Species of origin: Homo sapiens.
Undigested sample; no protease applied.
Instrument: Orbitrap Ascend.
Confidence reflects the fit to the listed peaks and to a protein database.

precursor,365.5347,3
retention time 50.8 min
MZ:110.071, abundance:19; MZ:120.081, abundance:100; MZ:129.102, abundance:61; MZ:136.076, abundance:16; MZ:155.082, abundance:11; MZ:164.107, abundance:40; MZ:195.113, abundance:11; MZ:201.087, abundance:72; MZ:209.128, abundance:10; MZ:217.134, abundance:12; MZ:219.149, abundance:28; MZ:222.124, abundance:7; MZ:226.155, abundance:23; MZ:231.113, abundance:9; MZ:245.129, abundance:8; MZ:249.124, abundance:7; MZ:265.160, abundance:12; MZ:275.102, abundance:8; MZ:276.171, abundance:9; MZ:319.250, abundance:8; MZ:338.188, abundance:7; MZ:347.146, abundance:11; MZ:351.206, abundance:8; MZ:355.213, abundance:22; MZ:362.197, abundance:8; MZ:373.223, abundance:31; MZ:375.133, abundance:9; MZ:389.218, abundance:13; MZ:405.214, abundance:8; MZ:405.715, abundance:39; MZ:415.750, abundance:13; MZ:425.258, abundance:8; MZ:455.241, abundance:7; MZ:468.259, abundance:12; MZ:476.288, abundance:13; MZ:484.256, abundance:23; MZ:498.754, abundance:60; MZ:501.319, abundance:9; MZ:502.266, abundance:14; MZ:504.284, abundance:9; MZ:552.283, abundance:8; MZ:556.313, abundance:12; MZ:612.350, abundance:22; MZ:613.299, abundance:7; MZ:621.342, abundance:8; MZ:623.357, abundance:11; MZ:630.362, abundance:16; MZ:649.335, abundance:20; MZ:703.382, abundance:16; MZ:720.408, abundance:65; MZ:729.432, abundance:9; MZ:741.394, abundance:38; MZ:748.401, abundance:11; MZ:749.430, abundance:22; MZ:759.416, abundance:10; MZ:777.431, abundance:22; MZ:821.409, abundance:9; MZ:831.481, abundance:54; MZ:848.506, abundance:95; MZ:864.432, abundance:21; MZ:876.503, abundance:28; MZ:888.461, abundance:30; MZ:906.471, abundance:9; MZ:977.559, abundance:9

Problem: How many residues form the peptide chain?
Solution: 9 residues long.

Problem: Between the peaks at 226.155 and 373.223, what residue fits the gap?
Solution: Gap 147.068: phenylalanine (F), residue mass 147.068.

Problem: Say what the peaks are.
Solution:
226.155: b2
373.223: b3
501.319: b4
630.362: b5
777.431: b6
389.218: b6^2
876.503: b7
201.087: y2-H2O
209.128: b2-NH3
355.213: b3-H2O
612.350: b5-H2O
759.416: b6-H2O
848.506: a7
405.214: internal FKE
502.266: internal PFKE
504.284: internal KEFV
552.283: internal FKEF
649.335: internal PFKEF
748.401: internal PFKEFV
120.081: imm(F)

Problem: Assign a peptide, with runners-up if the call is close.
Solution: KPFKEFVEA (99%)

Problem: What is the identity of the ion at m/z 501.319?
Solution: m/z 501.319: b4, the first 4 residues (KPFK), charge 1+.

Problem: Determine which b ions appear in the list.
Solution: b2, b3, b4, b5, b6 and b7.